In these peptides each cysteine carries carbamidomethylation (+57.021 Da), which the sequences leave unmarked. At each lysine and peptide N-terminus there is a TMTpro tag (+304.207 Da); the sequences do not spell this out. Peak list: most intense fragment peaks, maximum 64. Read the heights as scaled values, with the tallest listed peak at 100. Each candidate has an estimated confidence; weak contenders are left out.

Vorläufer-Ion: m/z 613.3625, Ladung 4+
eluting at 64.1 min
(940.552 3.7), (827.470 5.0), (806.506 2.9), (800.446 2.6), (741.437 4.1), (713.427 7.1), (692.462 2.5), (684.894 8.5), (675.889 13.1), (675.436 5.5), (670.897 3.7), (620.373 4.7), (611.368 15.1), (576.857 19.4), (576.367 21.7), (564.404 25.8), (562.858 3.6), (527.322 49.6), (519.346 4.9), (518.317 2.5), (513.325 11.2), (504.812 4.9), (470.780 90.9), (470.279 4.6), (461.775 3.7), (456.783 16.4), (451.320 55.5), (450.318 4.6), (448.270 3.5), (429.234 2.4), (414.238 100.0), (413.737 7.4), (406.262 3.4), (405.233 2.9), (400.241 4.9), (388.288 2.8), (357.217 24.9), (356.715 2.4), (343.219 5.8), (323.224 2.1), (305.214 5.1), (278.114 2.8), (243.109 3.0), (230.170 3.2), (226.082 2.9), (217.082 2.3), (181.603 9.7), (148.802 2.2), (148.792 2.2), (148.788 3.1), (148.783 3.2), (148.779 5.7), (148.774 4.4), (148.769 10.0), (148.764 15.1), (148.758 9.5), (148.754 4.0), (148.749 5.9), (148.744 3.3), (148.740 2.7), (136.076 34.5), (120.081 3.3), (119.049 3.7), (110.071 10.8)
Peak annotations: 451.320 y1 +K, 564.404 y2 +L, 692.462 y3 +Q, 806.506 y4 +N, 406.262 b1 +T, 519.346 b2 +L, 576.367 b3 +G, 713.427 b4 +H, 357.217 b4++, 827.470 b5 +N, 414.238 b5++, 940.552 b6 +L, 470.780 b6++, 527.322 b7++ +L, 576.857 b8++ +V, 620.373 b9++ +S, 684.894 b10++ +E, 741.437 b11++ +L, 675.436 y3-NH3, 405.233 b5-H2O++, 461.775 b6-H2O++, 518.317 b7-H2O++, 611.368 b9-H2O++, 675.889 b10-H2O++, 217.082 SE internal, 243.109 NQ internal, 278.114 YN internal, 429.234 LVSE internal, 110.071 immonium H, 136.076 immonium Y, 305.214 whole tag
Sequences that fit:
* TLGHNLLVSELYNQLK | 99%
Modified residues: only the fixed ones
Formula: C99[13C]14H186N24[15N]4O31
Theoretical neutral mass: 2449.4190 Da
Bonds covered: 15 of 15
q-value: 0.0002
Organism: Mus musculus
Stretches of unproven order: none

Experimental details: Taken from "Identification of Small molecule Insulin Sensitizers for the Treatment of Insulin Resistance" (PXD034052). Organism: Mus musculus. The study develops a luminescence-based high-throughput assay for GLUT4 translocation and identifies a small-molecule insulin sensitizer that acts through Unc119 proteins, independently of PPAR. Proteomics samples were TMTpro 16-plex labelled, pooled and fractionated, so each run holds a mix of conditions. The sample: multiplex: pooled TMTpro-16plex channels of mixed experimental conditions. The digesting enzyme was trypsin. Precursors were fragmented using HCD; instrument: Orbitrap Eclipse.